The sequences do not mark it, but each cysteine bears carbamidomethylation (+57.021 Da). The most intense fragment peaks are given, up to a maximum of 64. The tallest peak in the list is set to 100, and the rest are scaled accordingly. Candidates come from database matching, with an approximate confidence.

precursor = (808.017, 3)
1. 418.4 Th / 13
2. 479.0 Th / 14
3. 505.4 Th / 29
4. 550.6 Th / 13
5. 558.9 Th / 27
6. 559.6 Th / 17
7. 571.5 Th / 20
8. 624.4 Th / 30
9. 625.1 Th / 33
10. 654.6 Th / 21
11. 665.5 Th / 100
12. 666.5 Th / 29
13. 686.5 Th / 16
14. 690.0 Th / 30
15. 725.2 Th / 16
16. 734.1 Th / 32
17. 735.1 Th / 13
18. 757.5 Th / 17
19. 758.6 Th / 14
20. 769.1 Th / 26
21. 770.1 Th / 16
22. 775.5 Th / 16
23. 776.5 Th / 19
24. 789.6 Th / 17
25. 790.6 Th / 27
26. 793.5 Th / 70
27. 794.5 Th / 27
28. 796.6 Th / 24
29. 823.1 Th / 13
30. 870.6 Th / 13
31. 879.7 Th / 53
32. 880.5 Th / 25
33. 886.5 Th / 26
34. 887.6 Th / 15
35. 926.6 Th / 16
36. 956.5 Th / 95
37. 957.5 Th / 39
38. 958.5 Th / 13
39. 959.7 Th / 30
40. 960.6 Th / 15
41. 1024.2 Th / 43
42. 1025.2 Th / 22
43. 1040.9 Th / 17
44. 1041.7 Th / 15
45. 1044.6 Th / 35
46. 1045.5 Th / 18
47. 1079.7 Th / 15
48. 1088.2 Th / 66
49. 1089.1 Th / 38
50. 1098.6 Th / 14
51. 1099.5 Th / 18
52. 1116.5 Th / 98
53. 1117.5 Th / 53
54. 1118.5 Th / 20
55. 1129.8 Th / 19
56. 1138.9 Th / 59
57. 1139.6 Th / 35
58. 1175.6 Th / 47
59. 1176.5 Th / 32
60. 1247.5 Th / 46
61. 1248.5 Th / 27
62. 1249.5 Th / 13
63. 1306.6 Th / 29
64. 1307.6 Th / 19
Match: SKELLDAESAMMCYQCEQTK (near certain)
Modifications: only the fixed ones; Theoretical neutral mass: 2421.0321 Da; Cleavages seen: 14 of 19; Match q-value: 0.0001
Fragment ions:
  505.4 y4+
  665.5 y5+
  793.5 y6+
  956.5 y7+
  479.0 y7++
  1116.5 y8+
  558.9 y8++
  1247.5 y9+
  624.4 y9++
  690.0 y10++
  769.1 y12++
  926.6 y15++
  571.5 b5+
  686.5 b6+
  757.5 b7+
  886.5 b8+
  1044.6 b10+
  1175.6 b11+
  1306.6 b12+
  734.1 b13++
  879.7 b15++
  959.7 b16++
  1024.2 b17++
  1088.2 b18++
  1138.9 b19++
  776.5 y6-NH3+
  1099.5 y8-NH3+
  870.6 b15-H2O++
  1129.8 b19-H2O++
  666.5 y5+ iso1
  794.5 y6+ iso1
  887.6 b8+ iso1
  957.5 y7+ iso1
  1045.5 b10+ iso1
  1117.5 y8+ iso1
  1176.5 b11+ iso1
  1248.5 y9+ iso1
  1307.6 b12+ iso1

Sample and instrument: Sample organism: Chlamydomonas reinhardtii. Experimental condition: run type: fraction series; material: whole cells; fraction: 50. Proteins were digested with trypsin. The spectra were recorded with CID fragmentation. Fragment m/z values are accurate only to about 0.5.